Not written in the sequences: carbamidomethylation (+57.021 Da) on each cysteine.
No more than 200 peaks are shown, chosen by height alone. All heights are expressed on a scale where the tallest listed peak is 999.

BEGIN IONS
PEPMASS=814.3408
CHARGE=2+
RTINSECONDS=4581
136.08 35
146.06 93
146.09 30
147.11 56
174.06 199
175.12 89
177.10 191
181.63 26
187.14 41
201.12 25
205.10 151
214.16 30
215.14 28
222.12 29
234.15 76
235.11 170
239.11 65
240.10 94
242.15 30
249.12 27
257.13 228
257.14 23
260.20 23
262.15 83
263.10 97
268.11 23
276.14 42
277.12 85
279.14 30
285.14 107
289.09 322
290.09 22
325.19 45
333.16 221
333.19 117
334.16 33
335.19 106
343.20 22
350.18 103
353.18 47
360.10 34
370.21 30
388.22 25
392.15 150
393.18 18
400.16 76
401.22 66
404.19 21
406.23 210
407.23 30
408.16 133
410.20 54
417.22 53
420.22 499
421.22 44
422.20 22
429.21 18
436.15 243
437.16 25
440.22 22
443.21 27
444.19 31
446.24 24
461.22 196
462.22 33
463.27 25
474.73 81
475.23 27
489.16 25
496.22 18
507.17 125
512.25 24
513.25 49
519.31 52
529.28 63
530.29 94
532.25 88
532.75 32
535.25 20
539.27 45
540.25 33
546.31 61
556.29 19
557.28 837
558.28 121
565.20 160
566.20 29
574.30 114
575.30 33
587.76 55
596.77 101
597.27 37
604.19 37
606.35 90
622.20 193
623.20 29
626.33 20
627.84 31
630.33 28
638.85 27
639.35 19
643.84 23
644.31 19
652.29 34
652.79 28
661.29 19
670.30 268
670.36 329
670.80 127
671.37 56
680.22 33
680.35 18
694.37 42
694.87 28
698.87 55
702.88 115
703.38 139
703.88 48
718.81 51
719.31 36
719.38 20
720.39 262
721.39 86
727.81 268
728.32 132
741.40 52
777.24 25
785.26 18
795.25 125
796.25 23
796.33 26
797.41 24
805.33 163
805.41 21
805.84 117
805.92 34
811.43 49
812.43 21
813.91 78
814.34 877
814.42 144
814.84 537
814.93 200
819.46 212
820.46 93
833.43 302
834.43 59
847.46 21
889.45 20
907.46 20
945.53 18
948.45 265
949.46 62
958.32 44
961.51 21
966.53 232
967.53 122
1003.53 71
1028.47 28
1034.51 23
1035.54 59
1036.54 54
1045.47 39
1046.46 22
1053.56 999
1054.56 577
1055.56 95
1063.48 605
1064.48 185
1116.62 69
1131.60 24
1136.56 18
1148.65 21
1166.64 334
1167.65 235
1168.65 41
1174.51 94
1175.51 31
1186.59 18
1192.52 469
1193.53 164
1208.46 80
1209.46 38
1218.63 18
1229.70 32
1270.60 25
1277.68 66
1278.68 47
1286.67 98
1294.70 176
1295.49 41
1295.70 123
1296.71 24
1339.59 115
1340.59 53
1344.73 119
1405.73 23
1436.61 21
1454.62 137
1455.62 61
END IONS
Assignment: [Acetyl]-MDFEDDYIHSASR
Match probability: 99%
Formula: C69H98N18O26S; Monoisotopic mass: 1626.6620 Da; Precursor mass error: +3.1 ppm; Matched intensity: 52%; Bonds covered: 12 of 12; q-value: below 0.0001; Protein: DBIRD complex subunit ZNF326 (Znf326, A0A9J7GB86); Residues: 1-13; Order taken from the database: none
Ion assignments: 136.08 [imm(Y)], 146.06 [a1], 174.06 [b1], 175.12 [y1], 235.11 [int. DF-CO], 249.12 [int. FE-CO], 262.15 [y2], 263.10 [int. DF], 277.12 [int. FE], 289.09 [b2], 290.09 [b2 iso1], 333.19 [y3], 360.10 [int. EDD], 392.15 [int. DFE], 408.16 [a3], 417.22 [y7²⁺], 420.22 [y4], 421.22 [y4 iso1], 436.15 [b3], 437.16 [b3 iso1], 474.73 [y8²⁺], 475.23 [y8²⁺ iso1], 507.17 [int. DFED], 532.25 [y9²⁺], 532.75 [y9²⁺ iso1], 539.27 [y5-H2O], 540.25 [y5-NH3], 557.28 [y5], 558.28 [y5 iso1], 565.20 [b4], 566.20 [b4 iso1], 587.76 [y10-H2O²⁺], 596.77 [y10²⁺], 597.27 [y10²⁺ iso1], 661.29 [y11-H2O²⁺], 670.30 [y11²⁺], 670.36 [y6], 670.80 [y11²⁺ iso1], 671.37 [y6 iso1], 680.22 [b5], 718.81 [y12-H2O²⁺], 719.31 [y12-H2O²⁺ iso1], 727.81 [y12²⁺], 728.32 [y12²⁺ iso1], 777.24 [b6-H2O], 795.25 [b6], 796.25 [b6 iso1], 805.33 [parent-H2O²⁺], 805.84 [parent-H2O²⁺ iso1], 814.34 [parent²⁺], 814.84 [parent²⁺ iso1], 833.43 [y7], 834.43 [y7 iso1], 948.45 [y8], 949.46 [y8 iso1], 958.32 [b7], 1045.47 [y9-H2O], 1046.46 [y9-NH3], 1063.48 [y9], 1064.48 [y9 iso1], 1174.51 [y10-H2O], 1175.51 [y10-H2O iso1], 1192.52 [y10], 1193.53 [y10 iso1], 1208.46 [b9], 1209.46 [b9 iso1], 1295.49 [b10], 1339.59 [y11], 1340.59 [y11 iso1], 1436.61 [y12-H2O], 1454.62 [y12], 1455.62 [y12 iso1]
Likely interfering peptide: FHDIISDAEIEIVK (2+), giving 147.11 [y1], 285.14 [b2], 400.16 [b3], 513.25 [b4], 626.33 [b5], 1003.53 [y9], 1028.47 [b9], 1116.62 [y10], 1229.70 [y11], 1270.60 [b11], 1344.73 [y12]

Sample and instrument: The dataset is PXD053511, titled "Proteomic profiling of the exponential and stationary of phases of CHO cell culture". The specimen is from Cricetulus griseus. Conditions of this sample: strain: CHO-K1GS (non-antibody producing); material: cell pellet; medium: CD FortiCHO with 4 mM L-glutamine; treatment: cycloheximide before harvest; dose: 100 µg/ml for 5 min; time: 96 h (exponential phase). Protein digestion was performed with trypsin. The fragmentation method was HCD, and the measurements were made on Orbitrap Eclipse.